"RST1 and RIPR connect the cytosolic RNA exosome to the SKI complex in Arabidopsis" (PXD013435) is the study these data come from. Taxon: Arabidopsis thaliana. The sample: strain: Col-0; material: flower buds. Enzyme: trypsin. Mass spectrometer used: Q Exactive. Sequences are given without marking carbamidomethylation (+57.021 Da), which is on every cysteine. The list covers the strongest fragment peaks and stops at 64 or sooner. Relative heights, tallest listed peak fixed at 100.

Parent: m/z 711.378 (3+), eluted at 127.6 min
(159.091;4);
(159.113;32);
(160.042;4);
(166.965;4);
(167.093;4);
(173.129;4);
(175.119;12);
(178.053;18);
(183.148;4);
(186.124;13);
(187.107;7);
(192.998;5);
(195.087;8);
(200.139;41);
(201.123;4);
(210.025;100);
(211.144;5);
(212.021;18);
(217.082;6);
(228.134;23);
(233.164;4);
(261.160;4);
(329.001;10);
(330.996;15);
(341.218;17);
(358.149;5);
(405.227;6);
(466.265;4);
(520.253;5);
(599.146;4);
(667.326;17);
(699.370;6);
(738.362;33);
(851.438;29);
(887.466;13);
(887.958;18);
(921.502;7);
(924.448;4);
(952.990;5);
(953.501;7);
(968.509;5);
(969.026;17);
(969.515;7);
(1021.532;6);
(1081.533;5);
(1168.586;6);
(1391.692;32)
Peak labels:
mz,ion
200.139,a2+
738.362,y6+
1391.692,y12+
851.438,y7+
228.134,b2+
887.958,y16-NH3++
341.218,b3+
667.326,y5+
186.124,int GK
887.466,y16-H2O++
175.119,y1+
405.227,y3+
1168.586,b11+
217.082,int SE
520.253,y4+
952.990,y17++
Possible identities: {"NLLQSGKPSENILAFDMVR": "very strong"}
Mods: none; Monoisotopic mass: 2131.1096 Da; Neutral mass: 2131.112 Da; Order not fixed by the main ion series: N1-L2, Q4-K7, P8-N11, M17-V18